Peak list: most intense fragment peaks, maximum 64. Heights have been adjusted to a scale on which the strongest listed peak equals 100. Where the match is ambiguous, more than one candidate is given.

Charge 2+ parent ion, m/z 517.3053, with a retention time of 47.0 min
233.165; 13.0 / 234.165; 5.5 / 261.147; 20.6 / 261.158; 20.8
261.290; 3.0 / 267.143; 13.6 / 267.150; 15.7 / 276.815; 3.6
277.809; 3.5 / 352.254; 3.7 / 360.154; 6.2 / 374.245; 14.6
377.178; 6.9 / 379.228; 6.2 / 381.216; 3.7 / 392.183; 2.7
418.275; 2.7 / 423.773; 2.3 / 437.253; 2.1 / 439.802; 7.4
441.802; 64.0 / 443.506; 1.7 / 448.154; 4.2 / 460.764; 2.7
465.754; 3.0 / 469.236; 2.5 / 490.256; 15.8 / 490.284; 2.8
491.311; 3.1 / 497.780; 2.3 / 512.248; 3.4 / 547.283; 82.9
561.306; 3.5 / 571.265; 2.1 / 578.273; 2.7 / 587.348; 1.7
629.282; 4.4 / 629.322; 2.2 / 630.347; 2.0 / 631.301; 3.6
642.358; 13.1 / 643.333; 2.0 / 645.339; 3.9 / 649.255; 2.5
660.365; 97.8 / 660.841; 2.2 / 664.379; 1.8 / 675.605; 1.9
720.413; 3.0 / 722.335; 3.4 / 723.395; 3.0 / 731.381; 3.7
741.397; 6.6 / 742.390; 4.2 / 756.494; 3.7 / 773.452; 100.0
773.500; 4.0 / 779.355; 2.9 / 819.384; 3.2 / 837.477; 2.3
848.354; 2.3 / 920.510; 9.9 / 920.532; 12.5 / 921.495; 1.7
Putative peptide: LFLLGIDSR (0.99)
Mods: none; Molecular formula: C48H80N12O13; Matched intensity: 58%; Protein's organism: Caulobacter vibrioides; Observed mass: 1032.596 Da
Fragment ions:
* 233.165 = a2
* 261.158 = b2
* 360.154 = y3-NH3
* 374.245 = b3
* 377.178 = y3
* 460.764 = y8++
* 490.256 = y4
* 547.283 = y5
* 642.358 = y6-H2O
* 643.333 = y6-NH3
* 660.365 = y6
* 773.452 = y7
* 920.510 = y8

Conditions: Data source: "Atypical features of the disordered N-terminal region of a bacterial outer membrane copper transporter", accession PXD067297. Sample: Caulobacter vibrioides NA1000. The sample: strain: NA1000; medium: PYE. The digesting enzyme was trypsin. The mass spectrometer was timsTOF Pro.